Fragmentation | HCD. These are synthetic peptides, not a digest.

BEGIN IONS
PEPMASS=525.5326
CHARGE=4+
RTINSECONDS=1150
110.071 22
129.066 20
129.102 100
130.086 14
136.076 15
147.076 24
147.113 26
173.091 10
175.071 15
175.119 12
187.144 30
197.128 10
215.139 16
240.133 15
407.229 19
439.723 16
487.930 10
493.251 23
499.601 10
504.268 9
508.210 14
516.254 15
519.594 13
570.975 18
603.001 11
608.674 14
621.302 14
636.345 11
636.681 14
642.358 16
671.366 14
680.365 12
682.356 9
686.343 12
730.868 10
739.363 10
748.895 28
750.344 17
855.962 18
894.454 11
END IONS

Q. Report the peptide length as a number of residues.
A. Its length is 18 residues.

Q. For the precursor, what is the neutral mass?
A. Taking the proton mass 1.00728 off the m/z and then multiplying by 4 gives 2098.101 Da.

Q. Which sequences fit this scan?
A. SSTLTIHKISHTEEKPYK
Est. probability: 99%

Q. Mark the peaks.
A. 110.071 = immonium H, 129.102 = y1-H2O, 130.086 = y1-NH3, 136.076 = immonium Y, 147.076 = a2, 147.113 = y1, 175.071 = b2, 187.144 = internal TL-CO, 197.128 = internal TL-H2O, 215.139 = internal TL, 407.229 = y3, 499.601 = y12^3, 516.254 = y8^2, 570.975 = y14^3, 608.674 = y15^3, 642.358 = y16^3, 671.366 = y17^3, 680.365 = y11^2, 748.895 = y12^2, 855.962 = y14^2, 894.454 = y7

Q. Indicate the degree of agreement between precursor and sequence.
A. The computed m/z is 525.5337; the error is therefore -2.2 ppm.